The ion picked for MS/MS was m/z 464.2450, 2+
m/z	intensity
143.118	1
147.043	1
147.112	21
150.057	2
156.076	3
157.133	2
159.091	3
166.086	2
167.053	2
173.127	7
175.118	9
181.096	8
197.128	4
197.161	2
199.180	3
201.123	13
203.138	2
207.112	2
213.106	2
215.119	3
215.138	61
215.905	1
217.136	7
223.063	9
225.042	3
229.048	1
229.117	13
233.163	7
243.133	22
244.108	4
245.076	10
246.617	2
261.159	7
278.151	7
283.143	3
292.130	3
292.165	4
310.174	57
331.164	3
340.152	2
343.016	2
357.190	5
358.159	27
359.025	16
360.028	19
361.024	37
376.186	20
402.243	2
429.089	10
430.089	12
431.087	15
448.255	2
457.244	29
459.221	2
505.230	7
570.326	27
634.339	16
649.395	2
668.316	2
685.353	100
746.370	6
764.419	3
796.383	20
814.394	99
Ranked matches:
1) LEDLFYK, secure
Elemental formula: C45H66N8O13
Monoisotopic mass: 926.4749 Da
Error: +0.6 ppm
Fragment assignments:
147.112  y1
310.174  y2
457.244  y3
570.326  y4
685.353  y5
814.394  y6
243.133  b2
358.159  b3
292.165  y2-H2O
796.383  y6-H2O
340.152  b3-H2O
215.138  a2
201.123  int DL-CO
229.117  int DL
233.163  int LF-CO
245.076  int ED
261.159  int LF
376.186  int DLF
505.230  int EDLF

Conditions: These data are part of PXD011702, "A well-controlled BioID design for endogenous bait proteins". The sample was prepared from Homo sapiens. Recorded for this sample: strain: HCT116; material: cells; treatment: doxorubicin and biotin; dose: doxorubicin 1 µM; biotin 50 µM; time: 24 h; medium: McCoy's 5A with dialyzed FBS; extract: streptavidin enrichment of biotinylated proteins. The protease here was trypsin. The instrument in this experiment was Q Exactive. Charge deconvolution was applied to those fragments whose charge was readable.